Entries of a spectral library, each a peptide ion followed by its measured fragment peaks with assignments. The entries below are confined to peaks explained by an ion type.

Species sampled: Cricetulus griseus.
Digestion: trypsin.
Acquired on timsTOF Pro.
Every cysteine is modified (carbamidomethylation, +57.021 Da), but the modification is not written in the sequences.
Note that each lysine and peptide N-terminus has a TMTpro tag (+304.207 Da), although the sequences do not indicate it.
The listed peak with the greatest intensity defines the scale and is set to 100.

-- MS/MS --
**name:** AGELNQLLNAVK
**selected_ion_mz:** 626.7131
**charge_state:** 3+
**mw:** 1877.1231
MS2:
305.215  5% tag ion, 376.249  11% b(1), 433.274  11% b(2), 451.319  39% y(1), 534.319  16% a(3)
550.388  18% y(2), 562.312  100% b(3), 604.398  29% y(3)-NH3, 621.424  14% y(3), 675.396  62% b(4)
718.436  16% y(4)-NH3, 735.467  27% y(4), 789.436  48% b(5), 848.545  11% y(5), 917.498  39% b(6)
Chance of being right: 99%